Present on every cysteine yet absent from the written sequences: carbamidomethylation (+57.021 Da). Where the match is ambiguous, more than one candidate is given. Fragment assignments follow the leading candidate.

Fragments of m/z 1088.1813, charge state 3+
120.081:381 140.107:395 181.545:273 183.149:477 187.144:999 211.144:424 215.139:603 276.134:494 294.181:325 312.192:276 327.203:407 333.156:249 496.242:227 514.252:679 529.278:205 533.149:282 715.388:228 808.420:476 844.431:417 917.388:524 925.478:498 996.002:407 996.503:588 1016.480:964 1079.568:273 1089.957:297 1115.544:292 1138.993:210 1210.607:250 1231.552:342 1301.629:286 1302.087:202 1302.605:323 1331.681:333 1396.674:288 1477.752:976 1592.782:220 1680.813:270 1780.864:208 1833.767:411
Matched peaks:
y7 715.388
y8 844.431
y10 1016.480
y11 1115.544
y12 1301.629
y16 1833.767
y16(2+) 917.388
y21(2+) 1138.993
y24(2+) 1302.087
b2 215.139
b5-18 529.278
a2 187.144
internal-AAK[Propionyl] 327.203
internal-FQG 333.156
internal-PCCD 533.149
Imm-F 120.081
Potential peptides:
1. TIFQGIAAK[Propionyl]VGTGEPCCDWVGDEGAGHFVK	40%
Neutral mass: 3261.522 Da

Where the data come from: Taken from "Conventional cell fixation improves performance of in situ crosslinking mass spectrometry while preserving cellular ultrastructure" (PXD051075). The study covers Escherichia coli and Homo sapiens. Recorded for this sample: strain: A549; material: cells; treatment: no fixation; dose: 1 mM labeling reagent; time: 30 min labeling; medium: Ham's F-12K with 10% FBS. The digest was prepared with trypsin. Instrument and fragmentation method: Orbitrap Eclipse, HCD.